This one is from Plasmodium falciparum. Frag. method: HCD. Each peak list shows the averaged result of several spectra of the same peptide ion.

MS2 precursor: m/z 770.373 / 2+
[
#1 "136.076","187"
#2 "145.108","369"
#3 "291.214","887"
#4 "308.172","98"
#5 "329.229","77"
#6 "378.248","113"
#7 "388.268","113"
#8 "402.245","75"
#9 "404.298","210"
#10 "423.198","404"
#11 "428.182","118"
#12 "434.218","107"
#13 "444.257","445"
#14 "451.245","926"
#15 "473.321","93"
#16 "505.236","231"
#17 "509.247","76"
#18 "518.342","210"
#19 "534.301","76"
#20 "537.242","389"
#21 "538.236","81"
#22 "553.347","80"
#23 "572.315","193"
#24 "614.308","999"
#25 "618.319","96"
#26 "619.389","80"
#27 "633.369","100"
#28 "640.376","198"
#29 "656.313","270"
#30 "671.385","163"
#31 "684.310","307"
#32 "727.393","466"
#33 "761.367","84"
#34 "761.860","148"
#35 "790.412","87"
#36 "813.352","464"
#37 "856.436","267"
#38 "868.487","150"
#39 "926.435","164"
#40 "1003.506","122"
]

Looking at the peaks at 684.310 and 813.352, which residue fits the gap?
Gap 129.042: glutamate (E), residue mass 129.043.

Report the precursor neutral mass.
1538.731 Da, obtained as 2 × (m/z − 1.00728).

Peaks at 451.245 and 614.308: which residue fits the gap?
Subtraction gives 163.063, which matches the residue mass of tyrosine (Y) (163.063).

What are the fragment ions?
291.214 → y1+ +K(itraq4)
451.245 → y2+ +C(cam)
614.308 → y3+ +Y
727.393 → y4+ +L
856.436 → y5+ +E
1003.506 → y6+ +F
308.172 → b1+ +(itraq4)-Y
423.198 → b2+ +D
537.242 → b3+ +N
684.310 → b4+ +F
813.352 → b5+ +E
926.435 → b6+ +L
434.218 → y2-NH3+
509.247 → a3+
656.313 → a4+
761.367 → prec-H2O++
761.860 → prec-NH3++
136.076 → imm Y
145.108 → cleaved tag
538.236 → b3+ 13C

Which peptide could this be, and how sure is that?
#1 (itraq4)-YDNFELYC(cam)K(itraq4) - very high, 99%

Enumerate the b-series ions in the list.
b1, b2, b3, b4, b5 and b6.

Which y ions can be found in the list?
y1, y2, y3, y4, y5 and y6.

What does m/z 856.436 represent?
m/z 856.436 = y5+; the last 5 residues (ELYCK), charge 1+.